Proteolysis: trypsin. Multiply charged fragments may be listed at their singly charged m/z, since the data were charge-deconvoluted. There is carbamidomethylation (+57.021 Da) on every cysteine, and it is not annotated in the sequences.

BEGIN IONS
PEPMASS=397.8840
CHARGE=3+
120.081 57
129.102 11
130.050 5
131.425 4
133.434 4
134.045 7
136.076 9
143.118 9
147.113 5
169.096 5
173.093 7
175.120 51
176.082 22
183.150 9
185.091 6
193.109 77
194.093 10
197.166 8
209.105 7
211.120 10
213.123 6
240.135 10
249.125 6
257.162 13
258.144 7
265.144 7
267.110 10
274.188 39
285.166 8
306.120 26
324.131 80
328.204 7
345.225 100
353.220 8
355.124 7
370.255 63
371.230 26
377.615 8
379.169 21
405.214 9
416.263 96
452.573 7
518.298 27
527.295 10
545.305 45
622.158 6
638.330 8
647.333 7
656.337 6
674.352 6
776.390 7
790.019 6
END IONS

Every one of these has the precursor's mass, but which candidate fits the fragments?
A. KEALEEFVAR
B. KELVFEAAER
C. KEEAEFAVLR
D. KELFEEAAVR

KELFEEAAVR, option D.

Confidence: 99%
Matched peaks: {"y1+": 175.120, "y2+": 274.188, "y3+": 345.225, "y4+": 416.263, "y5+": 545.305, "y6+": 674.352, "b2+": 258.144, "b3+": 371.230, "b4+": 518.298, "b6+": 776.390, "y2-NH3+": 257.162, "y5-H2O+": 527.295, "y6-H2O+": 656.337, "b2-H2O+": 240.135, "b3-H2O+": 353.220, "imm. F": 120.081}